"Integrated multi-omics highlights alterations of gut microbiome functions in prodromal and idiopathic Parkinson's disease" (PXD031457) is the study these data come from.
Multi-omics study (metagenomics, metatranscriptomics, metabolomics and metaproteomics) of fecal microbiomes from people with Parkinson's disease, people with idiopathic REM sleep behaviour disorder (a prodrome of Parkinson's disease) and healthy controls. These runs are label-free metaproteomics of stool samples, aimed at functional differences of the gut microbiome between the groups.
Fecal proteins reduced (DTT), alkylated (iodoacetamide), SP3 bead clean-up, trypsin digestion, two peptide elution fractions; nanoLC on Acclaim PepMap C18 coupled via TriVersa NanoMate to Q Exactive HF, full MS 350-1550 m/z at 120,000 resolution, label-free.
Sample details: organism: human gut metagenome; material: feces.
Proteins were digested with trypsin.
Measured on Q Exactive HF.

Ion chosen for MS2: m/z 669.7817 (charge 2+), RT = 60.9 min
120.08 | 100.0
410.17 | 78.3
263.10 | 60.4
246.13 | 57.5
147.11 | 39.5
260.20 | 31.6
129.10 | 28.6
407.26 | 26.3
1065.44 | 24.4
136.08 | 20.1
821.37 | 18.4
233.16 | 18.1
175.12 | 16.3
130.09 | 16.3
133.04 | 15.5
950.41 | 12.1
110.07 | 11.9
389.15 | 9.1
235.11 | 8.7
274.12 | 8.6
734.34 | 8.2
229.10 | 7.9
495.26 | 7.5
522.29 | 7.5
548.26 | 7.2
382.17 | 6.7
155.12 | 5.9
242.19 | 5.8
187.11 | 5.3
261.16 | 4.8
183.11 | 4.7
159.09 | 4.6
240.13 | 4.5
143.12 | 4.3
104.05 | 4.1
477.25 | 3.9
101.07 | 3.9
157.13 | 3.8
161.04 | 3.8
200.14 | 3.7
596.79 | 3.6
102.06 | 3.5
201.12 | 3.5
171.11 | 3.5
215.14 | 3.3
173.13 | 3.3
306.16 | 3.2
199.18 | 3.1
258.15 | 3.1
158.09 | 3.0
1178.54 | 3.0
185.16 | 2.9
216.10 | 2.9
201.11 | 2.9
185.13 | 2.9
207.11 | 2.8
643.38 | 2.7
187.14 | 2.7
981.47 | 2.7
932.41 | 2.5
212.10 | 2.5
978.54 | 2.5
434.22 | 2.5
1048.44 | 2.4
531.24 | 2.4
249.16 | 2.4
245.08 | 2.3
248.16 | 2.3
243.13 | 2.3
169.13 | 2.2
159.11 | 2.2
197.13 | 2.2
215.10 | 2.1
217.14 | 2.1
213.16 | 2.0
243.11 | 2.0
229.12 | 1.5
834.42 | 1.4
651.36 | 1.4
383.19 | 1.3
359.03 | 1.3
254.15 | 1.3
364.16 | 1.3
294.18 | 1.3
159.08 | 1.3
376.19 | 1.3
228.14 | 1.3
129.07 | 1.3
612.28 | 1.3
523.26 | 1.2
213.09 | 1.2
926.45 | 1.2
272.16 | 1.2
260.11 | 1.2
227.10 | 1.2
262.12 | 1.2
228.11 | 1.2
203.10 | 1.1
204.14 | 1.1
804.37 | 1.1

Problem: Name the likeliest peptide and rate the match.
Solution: C(+57.02)LDESWNQMR [99%]

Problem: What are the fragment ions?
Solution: 101.07 [Imm-Q] | 102.06 [Imm-E] | 104.05 [Imm-M] | 133.04 [a1] | 158.09 [y1-NH3] | 159.09 [Imm-W] | 175.12 [y1] | 246.13 [a2] | 274.12 [b2] | 306.16 [y2] | 389.15 [b3] | 434.22 [y3] | 531.24 [y4-NH3] | 548.26 [y4] | 734.34 [y5] | 821.37 [y6] | 932.41 [y7-H2O] | 950.41 [y7] | 1065.44 [y8] | 1178.54 [y9]